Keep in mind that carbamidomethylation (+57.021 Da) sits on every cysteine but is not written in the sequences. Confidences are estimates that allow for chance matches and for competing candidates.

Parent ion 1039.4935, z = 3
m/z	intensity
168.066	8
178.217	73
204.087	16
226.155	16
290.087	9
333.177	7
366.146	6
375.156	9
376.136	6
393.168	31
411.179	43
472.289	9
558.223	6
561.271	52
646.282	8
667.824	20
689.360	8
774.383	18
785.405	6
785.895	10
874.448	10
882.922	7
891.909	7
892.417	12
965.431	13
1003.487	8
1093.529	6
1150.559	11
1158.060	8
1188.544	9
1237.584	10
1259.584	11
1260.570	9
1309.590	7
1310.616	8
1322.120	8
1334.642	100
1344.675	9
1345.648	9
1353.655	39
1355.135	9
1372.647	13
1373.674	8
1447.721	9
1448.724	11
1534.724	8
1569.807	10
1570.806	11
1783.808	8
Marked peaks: {"333.177": "y3+ +GEK", "561.271": "y5+ +PM", "689.360": "y6+ +K", "874.448": "y8+ +NA", "1003.487": "y9+ +E", "1150.559": "y10+ +F", "1237.584": "y11+ +S", "1334.642": "y12+ +P", "667.824": "y12++", "1447.721": "y13+ +L", "1353.655": "y24++", "411.179": "b3+ +WSH", "965.431": "b8+", "1093.529": "b9+ +K", "1309.590": "b11+ +TD", "891.909": "b15++", "393.168": "b3-H2O+", "882.922": "b15-H2O++", "226.155": "internal KP", "646.282": "internal PSFENA", "892.417": "b15++ 13C", "1448.724": "y13+ 13C"}
Assignment: WSHPPSCIKTDCLSLPSFENAKPMGEK (99%)
Mods: only the fixed ones; Calculated mass: 3115.4565 Da; Matched intensity: 58%; Neutral mass: 3115.459 Da; Residues the ladder does not order: W1-H3, P4-I8, T10-D11, C12-S14, N20-A21, P23-M24, G25-K27

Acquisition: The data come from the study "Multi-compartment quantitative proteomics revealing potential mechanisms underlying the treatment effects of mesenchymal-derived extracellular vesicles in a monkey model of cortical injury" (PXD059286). The sample originates from Macaca mulatta. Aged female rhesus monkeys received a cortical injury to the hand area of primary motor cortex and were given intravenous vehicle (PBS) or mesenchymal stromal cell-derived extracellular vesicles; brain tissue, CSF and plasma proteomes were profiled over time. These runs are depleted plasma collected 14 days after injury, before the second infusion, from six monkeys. Sample details: material: depleted plasma; health: cortical injury of primary motor cortex; time: 14 days after injury (before second infusion). The digest was prepared with trypsin. Recorded with HCD fragmentation (instrument: Orbitrap Fusion Lumos).